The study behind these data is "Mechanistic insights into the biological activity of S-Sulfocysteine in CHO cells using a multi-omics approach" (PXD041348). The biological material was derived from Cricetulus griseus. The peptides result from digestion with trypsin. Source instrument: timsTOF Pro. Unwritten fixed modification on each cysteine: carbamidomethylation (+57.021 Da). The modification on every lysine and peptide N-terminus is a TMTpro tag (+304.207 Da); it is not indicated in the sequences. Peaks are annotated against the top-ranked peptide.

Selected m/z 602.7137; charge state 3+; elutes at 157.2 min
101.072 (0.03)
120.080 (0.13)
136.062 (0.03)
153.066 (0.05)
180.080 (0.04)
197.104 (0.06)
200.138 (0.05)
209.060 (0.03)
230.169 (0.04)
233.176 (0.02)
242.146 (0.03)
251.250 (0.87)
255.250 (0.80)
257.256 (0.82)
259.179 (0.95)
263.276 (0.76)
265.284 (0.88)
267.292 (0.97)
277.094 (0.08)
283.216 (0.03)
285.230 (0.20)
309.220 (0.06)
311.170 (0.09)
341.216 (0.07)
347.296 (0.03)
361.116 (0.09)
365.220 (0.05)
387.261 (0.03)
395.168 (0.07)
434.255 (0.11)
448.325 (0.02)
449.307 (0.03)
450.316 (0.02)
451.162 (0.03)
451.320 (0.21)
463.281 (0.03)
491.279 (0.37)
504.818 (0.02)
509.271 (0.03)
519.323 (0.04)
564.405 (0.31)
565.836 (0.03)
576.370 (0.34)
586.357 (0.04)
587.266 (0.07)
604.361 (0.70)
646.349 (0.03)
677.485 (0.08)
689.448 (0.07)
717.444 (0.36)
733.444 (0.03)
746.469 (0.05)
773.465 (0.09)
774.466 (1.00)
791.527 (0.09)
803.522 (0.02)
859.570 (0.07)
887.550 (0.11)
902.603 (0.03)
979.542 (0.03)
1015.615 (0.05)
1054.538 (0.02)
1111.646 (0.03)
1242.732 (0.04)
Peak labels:
451.320	y(1)
564.405	y(2)
677.485	y(3)
791.527	y(4)
434.255	b(1)
491.279	b(2)
604.361	b(3)
717.444	b(4)
774.466	b(5)
887.550	b(6)
1015.615	b(7)
1242.732	b(9)
586.357	b(3)-H2O
1111.646	b(8)-H2O
463.281	a(2)
576.370	a(3)
689.448	a(4)
746.469	a(5)
341.216	NLL internal
101.072	imm Q
What it could be:
1. EGLLGLQNLLK, 99%
Formula: C70[13C]14H146N16[15N]4O22
Theoretical neutral mass: 1805.1272 Da
Explained intensity: 34%
Cleavages seen: 10 of 10
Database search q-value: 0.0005
Order not shown by the fragments: none